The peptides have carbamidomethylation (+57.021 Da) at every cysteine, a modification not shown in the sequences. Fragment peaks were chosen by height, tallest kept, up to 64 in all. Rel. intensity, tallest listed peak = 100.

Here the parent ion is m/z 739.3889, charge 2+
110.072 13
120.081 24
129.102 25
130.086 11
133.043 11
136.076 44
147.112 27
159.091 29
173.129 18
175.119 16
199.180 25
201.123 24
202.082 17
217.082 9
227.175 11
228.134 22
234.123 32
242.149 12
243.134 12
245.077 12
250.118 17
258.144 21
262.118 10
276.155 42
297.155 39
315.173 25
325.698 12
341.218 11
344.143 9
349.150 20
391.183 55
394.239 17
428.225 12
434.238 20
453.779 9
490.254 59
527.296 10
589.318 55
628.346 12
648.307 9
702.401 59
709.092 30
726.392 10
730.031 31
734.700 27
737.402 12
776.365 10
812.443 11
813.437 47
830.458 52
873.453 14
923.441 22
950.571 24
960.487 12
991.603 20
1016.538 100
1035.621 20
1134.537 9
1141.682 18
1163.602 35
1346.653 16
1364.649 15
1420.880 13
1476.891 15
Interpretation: LSNFWQLVVDEK, 99%
Modifications: none | Elemental formula: C69H104N16O20 | Calculated mass: 1476.7613 Da | Precursor mass error: +1.3 ppm | Bond coverage: 10 of 11 | From protein: Stalled ribosome sensor GCN1 (Gcn1, F1LRI5) | Position in protein: 510-521 | Observed mass: 1476.763 Da | Residues the ladder does not order: L1-S2
Fragment ions: y1 at 147.112 | y2 at 276.155 | y3 at 391.183 | y4 at 490.254 | y5 at 589.318 | y6 at 702.401 | y7 at 830.458 | y8 at 1016.538 | y9 at 1163.602 | b2 at 201.123 | b5 at 648.307 | b6 at 776.365 | y1-18 at 129.102 | y1-17 at 130.086 | y2-18 at 258.144 | y7-18 at 812.443 | y7-17 at 813.437 | y11-18 at 1346.653 | b3-18 at 297.155 | a2 at 173.129 | int. SN at 202.082 | int. NF-28 at 234.123 | int. QL at 242.149 | int. NF at 262.118 | int. QLV at 341.218 | int. VDE at 344.143 | int. SNF at 349.150 | int. WQL at 428.225 | int. WQLV at 527.296 | imm(F) at 120.081 | imm(W) at 159.091
Likely also present: DETSSSFGSFFLR, 2+, precursor 740.34. Ions: y1 at 175.119 | b2 at 245.077 | y6 at 726.392 | y7 at 873.453 | y8 at 960.487 | y12 at 1364.649

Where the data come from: The origin of the sample is Rattus norvegicus. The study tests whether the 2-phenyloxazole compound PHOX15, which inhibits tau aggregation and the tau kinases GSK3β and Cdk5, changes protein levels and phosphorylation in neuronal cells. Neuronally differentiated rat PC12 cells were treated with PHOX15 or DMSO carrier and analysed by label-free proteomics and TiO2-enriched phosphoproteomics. The digesting enzyme was trypsin. Instrument: Q Exactive.